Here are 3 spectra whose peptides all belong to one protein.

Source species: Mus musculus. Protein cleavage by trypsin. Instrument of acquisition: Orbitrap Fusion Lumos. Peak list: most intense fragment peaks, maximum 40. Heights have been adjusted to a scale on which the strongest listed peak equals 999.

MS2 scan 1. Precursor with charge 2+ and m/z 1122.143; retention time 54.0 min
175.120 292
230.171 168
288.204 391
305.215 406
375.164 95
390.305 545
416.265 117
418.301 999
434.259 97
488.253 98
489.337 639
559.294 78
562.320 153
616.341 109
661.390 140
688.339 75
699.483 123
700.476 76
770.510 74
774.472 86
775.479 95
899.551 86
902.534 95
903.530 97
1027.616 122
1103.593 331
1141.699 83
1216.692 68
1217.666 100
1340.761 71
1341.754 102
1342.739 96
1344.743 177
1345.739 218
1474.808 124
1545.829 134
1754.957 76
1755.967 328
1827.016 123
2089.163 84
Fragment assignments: 175.120 -> y1; 305.215 -> intact tag; 390.305 -> a1; 416.265 -> y3; 418.301 -> b1; 488.253 -> internal-LPYN; 489.337 -> b2; 559.294 -> internal-PYNLA; 616.341 -> y5; 699.483 -> b4; 770.510 -> b5; 899.551 -> b6; 1027.616 -> b8; 1103.593 -> y9; 1216.692 -> y10; 1344.743 -> y12; 1345.739 -> y12 isotope; 1754.957 -> y16
Call: [TMTpro]-IAPLAEGALPYNLAELQR (99%)

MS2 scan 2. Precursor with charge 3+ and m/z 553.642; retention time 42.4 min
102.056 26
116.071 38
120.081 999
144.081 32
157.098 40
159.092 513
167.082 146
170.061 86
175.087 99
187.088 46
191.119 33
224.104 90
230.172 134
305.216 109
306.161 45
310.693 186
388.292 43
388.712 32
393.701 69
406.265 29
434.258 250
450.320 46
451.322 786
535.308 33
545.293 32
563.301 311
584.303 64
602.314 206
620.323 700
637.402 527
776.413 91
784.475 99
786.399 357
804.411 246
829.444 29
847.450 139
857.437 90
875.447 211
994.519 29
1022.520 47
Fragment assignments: 102.056 -> immonium E; 120.081 -> immonium F; 159.092 -> immonium W; 305.216 -> intact tag; 310.693 -> y2-NH3++; 406.265 -> a1; 434.258 -> b1; 451.322 -> y1; 535.308 -> a2; 545.293 -> b2-H2O; 563.301 -> b2; 602.314 -> b3-H2O; 620.323 -> b3; 637.402 -> y2; 776.413 -> a5; 784.475 -> y3; 786.399 -> b5-H2O; 804.411 -> b5; 847.450 -> a6; 857.437 -> b6-H2O; 875.447 -> b6; 994.519 -> a7; 1022.520 -> b7
Call: [TMTpro]-EEGPSAFWK[TMTpro] (99%)

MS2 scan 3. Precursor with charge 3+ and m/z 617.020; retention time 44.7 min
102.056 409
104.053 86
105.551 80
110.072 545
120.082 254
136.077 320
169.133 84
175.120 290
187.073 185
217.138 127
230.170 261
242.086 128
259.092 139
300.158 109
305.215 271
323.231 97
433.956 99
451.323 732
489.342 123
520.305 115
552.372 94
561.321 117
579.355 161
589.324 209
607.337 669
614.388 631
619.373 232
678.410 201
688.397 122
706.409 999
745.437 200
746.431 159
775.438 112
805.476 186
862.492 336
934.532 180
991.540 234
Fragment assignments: 102.056 -> immonium E; 104.053 -> immonium M; 136.077 -> immonium Y; 187.073 -> internal-GE; 300.158 -> internal-GEL; 305.215 -> intact tag; 451.323 -> y1; 520.305 -> b3; 589.324 -> b4-H2O; 607.337 -> b4; 614.388 -> y2; 678.410 -> a5; 688.397 -> b5-H2O; 706.409 -> b5; 745.437 -> y3; 805.476 -> b6; 862.492 -> b7; 991.540 -> b8
Call: [TMTpro]-GTGSVVGELMYK[TMTpro] (99%)

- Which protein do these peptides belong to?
  Electrogenic aspartate/glutamate antiporter SLC25A12, mitochondrial (Slc25a12, Q8BH59).

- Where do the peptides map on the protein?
  IAPLAEGALPYNLAELQR (292-309), GTGSVVGELMYK (359-370), EEGPSAFWK (570-578).

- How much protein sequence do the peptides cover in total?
  In residues: 39 of 677, or 6%.